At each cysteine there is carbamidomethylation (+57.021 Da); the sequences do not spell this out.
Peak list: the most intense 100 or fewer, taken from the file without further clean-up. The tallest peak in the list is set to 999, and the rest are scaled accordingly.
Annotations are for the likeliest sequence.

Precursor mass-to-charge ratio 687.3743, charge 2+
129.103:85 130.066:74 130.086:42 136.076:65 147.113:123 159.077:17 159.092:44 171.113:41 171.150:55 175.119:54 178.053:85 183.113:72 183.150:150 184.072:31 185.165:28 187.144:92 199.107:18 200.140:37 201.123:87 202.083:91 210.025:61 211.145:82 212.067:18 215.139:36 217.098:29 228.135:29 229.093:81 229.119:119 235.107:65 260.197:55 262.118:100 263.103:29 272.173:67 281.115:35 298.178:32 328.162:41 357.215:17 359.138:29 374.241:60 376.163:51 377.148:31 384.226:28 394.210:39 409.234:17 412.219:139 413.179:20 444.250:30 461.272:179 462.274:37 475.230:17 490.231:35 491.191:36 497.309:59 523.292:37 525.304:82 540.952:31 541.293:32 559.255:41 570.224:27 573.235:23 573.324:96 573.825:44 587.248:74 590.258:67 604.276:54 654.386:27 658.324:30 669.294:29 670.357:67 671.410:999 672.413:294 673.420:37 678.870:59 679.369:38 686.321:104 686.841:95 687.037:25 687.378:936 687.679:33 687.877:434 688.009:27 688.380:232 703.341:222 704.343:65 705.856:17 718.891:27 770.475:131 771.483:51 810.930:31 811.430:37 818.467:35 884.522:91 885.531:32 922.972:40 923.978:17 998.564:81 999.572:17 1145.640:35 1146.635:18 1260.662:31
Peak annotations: y1-18 at 129.103, y1-17 at 130.086, y1 at 147.113, int. PI-28 at 183.150, int. SN-18 at 184.072, int. NI-28 at 200.140, a2 at 201.123, int. SN at 202.083, int. PI at 211.145, int. NI at 228.135, int. NN at 229.093, b2 at 229.119, int. DF-28 at 235.107, y2 at 260.197, int. FN at 262.118, int. DF at 263.103, int. PIS at 298.178, int. NNV at 328.162, y3-17 at 357.215, y3 at 374.241, int. FNN at 376.163, int. DFN at 377.148, int. PISN at 412.219, y4-17 at 444.250, y4 at 461.272, y4 13C at 462.274, int. FNNV at 475.230, b4 at 490.231, int. DFNN at 491.191, int. PISNI at 525.304, y10^2 at 573.324, y10^2 13C at 573.825, b5-17 at 587.248, b5 at 604.276, y6-17 at 654.386, y6 at 671.410, y6 13C at 672.413, y6 13C2 at 673.420, precursor-17^2 at 678.870, precursor-17^2 13C at 679.369, precursor^2 at 687.378, precursor^2 13C at 687.877, precursor^2 13C2 at 688.380, b6 at 703.341, b6 13C at 704.343, y7 at 770.475, y7 13C at 771.483, y8 at 884.522, y8 13C at 885.531, y9 at 998.564, y9 13C at 999.572, y10 at 1145.640, y10 13C at 1146.635, y11 at 1260.662
Candidate sequences: {"IDFNNVPISNIK": 0.99}
Modifications: none; Formula: C62H100N16O19; Precursor error: -0.7 ppm; Share of listed intensity explained: 76%; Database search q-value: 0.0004; Source protein: ATP synthase F(1) complex catalytic subunit beta, mitochondrial (atp5f1b, Q55CS9); Precursor neutral mass: 1372.734 Da; Residues whose order the peaks leave open: P7-I8

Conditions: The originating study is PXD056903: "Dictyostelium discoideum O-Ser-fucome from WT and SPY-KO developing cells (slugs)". The sample analysed here came from Dictyostelium discoideum. O-fucosylated proteins of Dictyostelium discoideum slugs were captured by immunoprecipitation with anti-O-Ser-fucose antibodies. Wild-type AX3 was compared with a spy knockout lacking the O-fucosyltransferase, using three biological replicates with three technical replicates each. Digestion protease: trypsin. Mass spectrometer: Q Exactive Plus. Fragmentation method: HCD.